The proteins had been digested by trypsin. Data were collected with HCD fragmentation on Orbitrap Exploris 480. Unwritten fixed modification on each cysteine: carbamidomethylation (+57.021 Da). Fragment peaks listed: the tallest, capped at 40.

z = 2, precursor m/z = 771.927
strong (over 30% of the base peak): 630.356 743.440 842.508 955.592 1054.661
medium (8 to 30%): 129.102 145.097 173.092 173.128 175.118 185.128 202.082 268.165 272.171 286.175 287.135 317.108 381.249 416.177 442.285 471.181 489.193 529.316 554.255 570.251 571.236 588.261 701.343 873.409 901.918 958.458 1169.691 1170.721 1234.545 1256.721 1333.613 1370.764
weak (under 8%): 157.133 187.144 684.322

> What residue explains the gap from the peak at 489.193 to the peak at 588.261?
Measured gap 99.068 versus residue mass 99.068: a match to valine (V).

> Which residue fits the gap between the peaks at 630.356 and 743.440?
Observed 113.084, residue mass 113.084, matched to leucine or isoleucine (L/I).

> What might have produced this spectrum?
TANSDVIVITSGIPR
Confidence in the match: confident, 99%
Other candidates: none

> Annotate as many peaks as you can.
175.118 y1, 272.171 y2, 630.356 y6, 743.440 y7, 842.508 y8, 955.592 y9, 1054.661 y10, 1169.691 y11, 1256.721 y12, 1370.764 y13, 173.092 b2, 287.135 b3, 489.193 b5, 588.261 b6, 701.343 b7, 471.181 b5-18, 570.251 b6-18, 571.236 b6-17, 684.322 b7-17, 145.097 a2, 202.082 internal-NS, 268.165 internal-GIP, 317.108 internal-NSD, 416.177 internal-NSDV
Looks chimeric with: IATILGPSDIVSDNNHIYSER (3+), giving 185.128 b2, 286.175 b3, 554.255 y4, 1234.545 y10, 1333.613 y11